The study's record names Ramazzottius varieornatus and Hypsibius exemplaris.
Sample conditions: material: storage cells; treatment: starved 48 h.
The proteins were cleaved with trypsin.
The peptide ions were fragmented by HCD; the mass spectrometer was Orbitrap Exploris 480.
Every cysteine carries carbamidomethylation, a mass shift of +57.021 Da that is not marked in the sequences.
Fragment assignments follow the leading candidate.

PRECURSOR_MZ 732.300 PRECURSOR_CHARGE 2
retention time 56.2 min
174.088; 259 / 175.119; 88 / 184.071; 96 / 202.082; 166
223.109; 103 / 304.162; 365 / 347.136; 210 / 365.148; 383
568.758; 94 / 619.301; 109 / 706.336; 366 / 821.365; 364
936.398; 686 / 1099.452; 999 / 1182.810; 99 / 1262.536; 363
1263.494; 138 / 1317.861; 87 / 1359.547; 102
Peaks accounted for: y9 at 1099.452 | y8 at 936.398 | b3 at 365.148 | y6 at 706.336 | y2 at 304.162 | y7 at 821.365 | y10 at 1262.536 | a2 at 174.088 | b3-18 at 347.136 | b2 at 202.082 | y5 at 619.301 | b2-18 at 184.071 | y1 at 175.119
Possible sequences:
* NSYYDDSSLDER	confident, 99%
Calculated mass: 1462.5848 Da
Share of listed intensity explained: 88%
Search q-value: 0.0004
Protein: OCIA domain-containing protein 1 (BV898_03781, A0A1W0X4C6)
Protein positions: 260-271
Species: Hypsibius exemplaris
Precursor neutral mass: 1462.585 Da
Order not shown by the fragments: N1-S2, S8-D10